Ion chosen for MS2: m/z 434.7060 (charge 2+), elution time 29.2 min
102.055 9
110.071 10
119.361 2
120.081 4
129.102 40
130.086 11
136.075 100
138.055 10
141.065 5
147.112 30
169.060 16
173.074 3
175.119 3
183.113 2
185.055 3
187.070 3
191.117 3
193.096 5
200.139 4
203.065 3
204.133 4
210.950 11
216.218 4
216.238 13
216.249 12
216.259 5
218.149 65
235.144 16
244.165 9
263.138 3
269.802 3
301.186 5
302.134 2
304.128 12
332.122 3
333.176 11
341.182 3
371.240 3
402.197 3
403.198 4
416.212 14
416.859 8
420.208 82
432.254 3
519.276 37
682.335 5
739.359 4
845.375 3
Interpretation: EGYVSDAK
Probability correct: 0.99
Modified residues: none
Calculated monoisotopic mass: 867.3974 Da
Mass error: +0.0 ppm
Intensity explained: 73%
Bonds covered: 7 of 7
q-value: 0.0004
Protein match: DJ-1 (NAMH_0568, B9L8M6)
Neutral mass: 867.397 Da
Identified fragments: [(102.055, "a(1)"), (129.102, "y(1)-H2O"), (130.086, "y(1)-NH3"), (136.075, "imm Y"), (147.112, "y(1)"), (169.060, "b(2)-H2O"), (185.055, "internal-SD-H2O"), (187.070, "b(2)"), (200.139, "y(2)-H2O"), (203.065, "internal-SD"), (218.149, "y(2)"), (235.144, "internal-YV-CO"), (263.138, "internal-YV"), (302.134, "internal-VSD"), (332.122, "b(3)-H2O"), (333.176, "y(3)"), (402.197, "y(4)-H2O"), (420.208, "y(4)"), (519.276, "y(5)"), (682.335, "y(6)"), (739.359, "y(7)")]

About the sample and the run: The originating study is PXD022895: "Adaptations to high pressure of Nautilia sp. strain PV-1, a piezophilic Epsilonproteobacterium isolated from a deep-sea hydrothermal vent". This sample is of Nautilia sp. PV-1 origin. Sample conditions: strain: PV-1; material: cells; genome: NZ_CP026530. Protease for the digest: trypsin. The mass spectrometer was Q Exactive HF.